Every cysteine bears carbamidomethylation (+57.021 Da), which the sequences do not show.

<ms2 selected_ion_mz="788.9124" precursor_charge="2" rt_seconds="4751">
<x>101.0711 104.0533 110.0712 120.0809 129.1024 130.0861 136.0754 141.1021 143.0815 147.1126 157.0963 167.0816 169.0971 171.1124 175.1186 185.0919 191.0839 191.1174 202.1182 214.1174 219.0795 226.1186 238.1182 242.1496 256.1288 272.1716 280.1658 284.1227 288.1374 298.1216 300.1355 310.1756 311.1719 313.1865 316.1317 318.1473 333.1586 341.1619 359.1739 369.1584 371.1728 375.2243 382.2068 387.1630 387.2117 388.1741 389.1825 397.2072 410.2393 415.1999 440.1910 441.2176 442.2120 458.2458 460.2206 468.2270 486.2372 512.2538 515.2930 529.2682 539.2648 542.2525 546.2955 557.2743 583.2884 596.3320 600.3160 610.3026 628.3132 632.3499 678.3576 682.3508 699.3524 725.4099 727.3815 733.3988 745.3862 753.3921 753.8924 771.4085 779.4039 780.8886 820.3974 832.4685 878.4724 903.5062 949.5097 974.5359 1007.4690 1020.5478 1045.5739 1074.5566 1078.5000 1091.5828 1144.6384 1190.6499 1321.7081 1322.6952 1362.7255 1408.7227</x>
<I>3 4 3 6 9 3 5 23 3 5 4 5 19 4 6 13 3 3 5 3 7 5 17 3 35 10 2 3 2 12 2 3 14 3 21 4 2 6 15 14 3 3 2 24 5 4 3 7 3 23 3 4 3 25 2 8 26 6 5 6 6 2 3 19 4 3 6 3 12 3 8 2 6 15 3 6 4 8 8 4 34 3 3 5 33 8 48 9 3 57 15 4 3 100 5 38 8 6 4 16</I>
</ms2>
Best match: APSMVAAAVTYSK[+27.9949]PR
Estimated confidence: 60%
Also possible: APSMVAAAVTYS[+27.9949]KPR (30%)
The fragments leave the site open.
Species: Mus musculus
Peak identities for the leading candidate:
1091.5828 y10
1020.5478 y9
949.5097 y8
1190.6499 y11
256.1288 b3
779.4039 y6
878.4724 y7
486.2372 b5
458.2458 a5
415.1999 internal PSMV
141.1021 a2
316.1317 internal PSM
169.0971 b2
557.2743 b6
238.1182 b3-H2O
1408.7227 y13
369.1584 b4-H2O
185.0919 internal PS
628.3132 b7
298.1216 internal PSM-H2O
272.1716 y2
753.8924 y14++ isotope
678.3576 y5
753.3921 y14++
468.2270 b5-H2O
219.0795 internal SM
699.3524 b8
539.2648 b6-H2O
175.1186 y1
600.3160 a7
167.0816 internal PS-H2O
515.2930 y4
136.0754 immonium Y
318.1473 internal SMV
171.1124 internal VA
104.0533 immonium M
1074.5566 y10-NH3
157.0963 internal PS-CO
610.3026 b7-H2O
389.1825 internal SMVA
214.1174 internal AAA
313.1865 internal VAAA
242.1496 internal VAA
191.0839 internal SM-CO
143.0815 internal AA
546.2955 y10++
300.1355 internal SMV-H2O

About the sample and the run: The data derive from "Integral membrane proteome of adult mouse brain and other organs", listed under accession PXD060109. The sample under study is from Mus musculus. Experimental condition: genotype: wild type; material: heart; extract: integral membrane fraction (carbonate-extracted); time: adult. Protein cleavage by trypsin.